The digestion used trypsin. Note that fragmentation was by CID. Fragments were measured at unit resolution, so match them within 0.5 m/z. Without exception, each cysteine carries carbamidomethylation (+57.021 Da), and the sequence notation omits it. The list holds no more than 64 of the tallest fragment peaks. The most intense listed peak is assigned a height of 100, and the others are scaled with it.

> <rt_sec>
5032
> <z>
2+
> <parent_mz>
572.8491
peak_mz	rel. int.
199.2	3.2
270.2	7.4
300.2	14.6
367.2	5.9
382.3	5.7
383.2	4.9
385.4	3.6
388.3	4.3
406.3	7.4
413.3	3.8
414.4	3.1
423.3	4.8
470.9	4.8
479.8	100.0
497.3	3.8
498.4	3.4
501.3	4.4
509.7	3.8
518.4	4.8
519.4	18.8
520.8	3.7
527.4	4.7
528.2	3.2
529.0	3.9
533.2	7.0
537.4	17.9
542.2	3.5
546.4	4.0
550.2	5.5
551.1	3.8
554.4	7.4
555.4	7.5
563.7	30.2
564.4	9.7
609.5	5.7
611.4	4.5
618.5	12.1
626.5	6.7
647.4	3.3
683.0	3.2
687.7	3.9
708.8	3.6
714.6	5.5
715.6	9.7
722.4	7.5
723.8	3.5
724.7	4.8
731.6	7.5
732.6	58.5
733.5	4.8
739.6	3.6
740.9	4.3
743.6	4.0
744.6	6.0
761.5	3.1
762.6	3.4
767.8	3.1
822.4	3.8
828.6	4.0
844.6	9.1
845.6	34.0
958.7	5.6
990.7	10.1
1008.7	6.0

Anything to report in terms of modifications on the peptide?
Yes. What should be reported: a heavy SILAC label on K8 and a heavy SILAC label on K10.

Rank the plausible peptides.
ADLLNVLK[Label:13C(6)15N(2)]DK[Label:13C(6)15N(2)], 99%

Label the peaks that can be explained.
270.2  y(2)+
406.3  y(3)+
519.4  y(4)+
618.5  y(5)+
732.6  y(6)+
845.6  y(7)+
958.7  y(8)+
479.8  y(8)++
537.4  y(9)++
300.2  b(3)+
413.3  b(4)+
527.4  b(5)+
626.5  b(6)+
739.6  b(7)+
990.7  b(9)+
388.3  y(3)-H2O+
714.6  y(6)-H2O+
715.6  y(6)-NH3+
828.6  y(7)-NH3+
609.5  b(6)-NH3+
722.4  b(7)-NH3+
385.4  a(4)+
563.7  parent-H2O++
733.5  y(6)+ isotope

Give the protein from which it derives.
Phosphate acetyltransferase (pta, P65862), residues 2 to 11.

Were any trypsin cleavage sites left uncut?
No.

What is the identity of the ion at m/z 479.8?
m/z 479.8 is labelled y(8)++, which refers to the last 8 residues (LLNVLKDK), charge 2+.

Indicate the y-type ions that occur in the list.
y2, y3, y4, y5, y6, y7, y8 and y9.